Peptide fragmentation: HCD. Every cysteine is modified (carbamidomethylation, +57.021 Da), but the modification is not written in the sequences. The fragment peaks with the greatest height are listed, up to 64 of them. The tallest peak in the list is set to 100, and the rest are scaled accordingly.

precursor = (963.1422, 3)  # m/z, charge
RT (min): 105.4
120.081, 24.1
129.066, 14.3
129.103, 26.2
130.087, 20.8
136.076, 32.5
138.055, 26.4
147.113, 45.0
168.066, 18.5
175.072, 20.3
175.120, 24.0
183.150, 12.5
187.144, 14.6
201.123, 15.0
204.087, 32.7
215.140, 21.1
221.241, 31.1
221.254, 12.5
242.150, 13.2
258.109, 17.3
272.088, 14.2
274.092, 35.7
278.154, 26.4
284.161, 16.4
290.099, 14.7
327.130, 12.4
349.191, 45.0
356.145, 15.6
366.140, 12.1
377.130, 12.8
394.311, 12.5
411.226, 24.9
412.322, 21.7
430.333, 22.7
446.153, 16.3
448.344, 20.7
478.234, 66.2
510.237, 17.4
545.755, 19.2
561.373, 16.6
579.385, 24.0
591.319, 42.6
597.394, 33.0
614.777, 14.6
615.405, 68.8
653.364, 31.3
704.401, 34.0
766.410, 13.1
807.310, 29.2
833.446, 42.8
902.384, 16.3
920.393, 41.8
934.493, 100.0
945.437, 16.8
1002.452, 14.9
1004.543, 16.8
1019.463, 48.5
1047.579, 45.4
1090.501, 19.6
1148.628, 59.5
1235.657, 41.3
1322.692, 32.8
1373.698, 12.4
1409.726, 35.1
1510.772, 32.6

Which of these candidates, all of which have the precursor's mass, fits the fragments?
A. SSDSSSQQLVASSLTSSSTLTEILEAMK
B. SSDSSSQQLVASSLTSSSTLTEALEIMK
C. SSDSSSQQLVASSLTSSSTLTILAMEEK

A - SSDSSSQQLVASSLTSSSTLTEILEAMK. b and y ions matched in the spectrum: 21 for A, 18 for B and 16 for C.

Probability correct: 0.99
Identified fragments: 129.103 = y(1)-H2O; 130.087 = y(1)-NH3; 147.113 = y(1); 175.072 = b(2); 187.144 = internal LT-CO; 201.123 = internal SL; 215.140 = internal LT; 242.150 = internal QL; 272.088 = b(3)-H2O; 278.154 = y(2); 290.099 = b(3); 349.191 = y(3); 377.130 = b(4); 446.153 = b(5)-H2O; 478.234 = y(4); 591.319 = y(5); 704.401 = y(6); 807.310 = b(8); 833.446 = y(7); 902.384 = b(9)-H2O; 920.393 = b(9); 934.493 = y(8); 1019.463 = b(10); 1047.579 = y(9); 1090.501 = b(11); 1148.628 = y(10); 1235.657 = y(11); 1322.692 = y(12); 1409.726 = y(13); 1510.772 = y(14)